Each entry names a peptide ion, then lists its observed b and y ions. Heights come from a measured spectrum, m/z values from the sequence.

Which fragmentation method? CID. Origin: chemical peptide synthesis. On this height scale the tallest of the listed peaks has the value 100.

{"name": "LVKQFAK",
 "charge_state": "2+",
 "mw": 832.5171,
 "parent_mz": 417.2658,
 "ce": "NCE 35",
 "ions": {"621.372": [100, "y5"],"311.190": [21, "y5^2+"],"493.277": [19, "y4"],"360.724": [18, "y6^2+"],"213.160": [16, "b2"],"687.419": [15, "b6"],"720.440": [9, "y6"],"147.113": [6, "y1"],"365.218": [5, "y3"],"616.382": [5, "b5"],"218.150": [4, "y2"],"469.313": [4, "b4"],"341.255": [3, "b3"],"344.213": [2, "b6^2+"],"247.142": [1, "y4^2+"]}}

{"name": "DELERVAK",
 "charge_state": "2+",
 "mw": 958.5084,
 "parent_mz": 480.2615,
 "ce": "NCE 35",
 "ions": {"422.748": [100, "y7^2+"],"358.161": [46, "b3"],"813.410": [45, "b7"],"715.446": [40, "y6"],"602.362": [30, "y5"],"245.077": [29, "b2"],"473.319": [23, "y4"],"742.373": [14, "b6"],"643.305": [12, "b5"],"218.150": [9, "y2"],"147.113": [8, "y1"],"317.218": [4, "y3"],"407.209": [4, "b7^2+"],"371.690": [3, "b6^2+"],"322.156": [1, "b5^2+"],"487.203": [1, "b4"]}}

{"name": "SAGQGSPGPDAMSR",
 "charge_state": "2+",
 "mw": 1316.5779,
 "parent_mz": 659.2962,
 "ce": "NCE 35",
 "ions": {"830.383": [100, "y8"],"580.262": [19, "y12^2+"],"974.436": [18, "y10"],"488.210": [13, "b6"],"917.415": [10, "y9"],"733.330": [5, "y7"],"464.229": [4, "y4"],"676.308": [4, "y6"],"344.156": [3, "b4"],"393.191": [3, "y3"],"551.751": [3, "y11^2+"],"642.284": [3, "b8"],"854.364": [3, "b10"],"1056.442": [3, "b12"],"262.151": [2, "y2"],"925.401": [2, "b11"],"401.178": [1, "b5"],"415.695": [1, "y8^2+"],"615.780": [1, "y13^2+"]}}

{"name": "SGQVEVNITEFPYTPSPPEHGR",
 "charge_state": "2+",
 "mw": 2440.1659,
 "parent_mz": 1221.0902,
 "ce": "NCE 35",
 "ions": {"1237.596": [100, "y11"],"876.432": [67, "y8"],"1384.664": [48, "y12"],"1614.755": [42, "y14"],"692.347": [19, "y6"],"977.480": [19, "y9"],"1204.584": [17, "b11"],"1513.707": [16, "y13"],"1841.882": [16, "y16"],"1727.839": [11, "y15"],"1057.516": [10, "b10"],"827.426": [9, "b8"],"1140.543": [9, "y10"],"1565.748": [9, "b14"],"970.979": [8, "y17^2+"],"1085.034": [5, "y19^2+"],"600.299": [4, "b6"],"928.473": [4, "b9"],"1035.500": [4, "y18^2+"],"1105.524": [4, "b20^2+"],"1177.574": [4, "y21^2+"],"1464.701": [4, "b13"],"714.342": [3, "b7"],"779.379": [3, "y7"],"921.444": [3, "y16^2+"],"1749.833": [3, "b16"],"1940.950": [3, "y17"],"369.199": [2, "y3"],"501.230": [2, "b5"],"1149.063": [2, "y20^2+"],"595.295": [1, "y5"],"1134.034": [1, "b21^2+"],"1301.637": [1, "b12"]}}